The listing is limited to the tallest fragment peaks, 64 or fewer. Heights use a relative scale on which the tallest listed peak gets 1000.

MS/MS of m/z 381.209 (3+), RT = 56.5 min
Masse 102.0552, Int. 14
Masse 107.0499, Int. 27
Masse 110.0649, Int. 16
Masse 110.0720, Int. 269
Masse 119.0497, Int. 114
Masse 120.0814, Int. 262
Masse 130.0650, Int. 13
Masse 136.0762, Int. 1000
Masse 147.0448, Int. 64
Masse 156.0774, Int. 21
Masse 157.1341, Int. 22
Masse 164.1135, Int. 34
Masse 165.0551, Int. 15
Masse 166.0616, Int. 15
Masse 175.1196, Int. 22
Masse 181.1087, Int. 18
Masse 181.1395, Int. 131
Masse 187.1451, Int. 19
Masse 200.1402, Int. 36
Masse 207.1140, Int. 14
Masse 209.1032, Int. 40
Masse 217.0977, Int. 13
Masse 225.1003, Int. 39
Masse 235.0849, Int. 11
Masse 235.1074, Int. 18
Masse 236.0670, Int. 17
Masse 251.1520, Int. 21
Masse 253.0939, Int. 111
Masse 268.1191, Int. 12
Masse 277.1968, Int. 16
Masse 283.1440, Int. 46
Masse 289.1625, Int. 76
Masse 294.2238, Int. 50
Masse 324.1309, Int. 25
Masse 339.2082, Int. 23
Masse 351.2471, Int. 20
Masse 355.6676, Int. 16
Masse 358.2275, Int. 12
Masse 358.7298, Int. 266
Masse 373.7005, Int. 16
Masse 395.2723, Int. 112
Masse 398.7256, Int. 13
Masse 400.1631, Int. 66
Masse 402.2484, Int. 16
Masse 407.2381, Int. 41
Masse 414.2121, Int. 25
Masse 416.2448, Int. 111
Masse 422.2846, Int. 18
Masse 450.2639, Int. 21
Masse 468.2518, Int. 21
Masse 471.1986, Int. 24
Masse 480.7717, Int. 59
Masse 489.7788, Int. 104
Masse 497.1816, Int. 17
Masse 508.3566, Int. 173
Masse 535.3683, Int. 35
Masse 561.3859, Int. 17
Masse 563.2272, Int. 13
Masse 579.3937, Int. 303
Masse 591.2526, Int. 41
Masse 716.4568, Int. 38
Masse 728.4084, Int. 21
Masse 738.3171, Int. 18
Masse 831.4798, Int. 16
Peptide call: YFDHALTLR[Label:13C(6)] 99%
PTMs: a heavy SILAC label on R9
Elemental formula: C47[13C]6H78N14O14
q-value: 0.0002
Organism: Homo sapiens
Neutral mass: 1140.605 Da
Residues whose order the peaks leave open: none
Annotated peaks:
ion	m/z
Y immonium	136.0762
y5	579.3937
H immonium	110.0720
y6^2+	358.7298
F immonium	120.0814
y4	508.3566
y1	181.1395
y3	395.2723
y7^2+	416.2448
DH internal	253.0939
y8^2+	489.7788
FDH internal	400.1631
y8-18^2+	480.7717
y2	294.2238
a2	283.1440
y7-18^2+	407.2381
HA internal	209.1032
DH-28 internal	225.1003
y6	716.4568
y1-17	164.1135
DHA internal	324.1309
FDHA internal	471.1986
HA-28 internal	181.1087
y5-18	561.3859
y2-17	277.1968
y7	831.4798
b4	563.2272

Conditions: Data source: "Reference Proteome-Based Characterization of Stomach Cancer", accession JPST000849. In terms of species, the sample is from Homo sapiens. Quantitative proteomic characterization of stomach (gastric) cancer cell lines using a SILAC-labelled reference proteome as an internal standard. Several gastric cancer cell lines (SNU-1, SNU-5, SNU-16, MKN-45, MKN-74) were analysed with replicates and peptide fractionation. Experimental condition: strain: SNU-16; material: cells; health: stomach cancer; fraction: fraction 6. For digestion, trypsin was used. Recorded with HCD fragmentation (instrument: Q Exactive).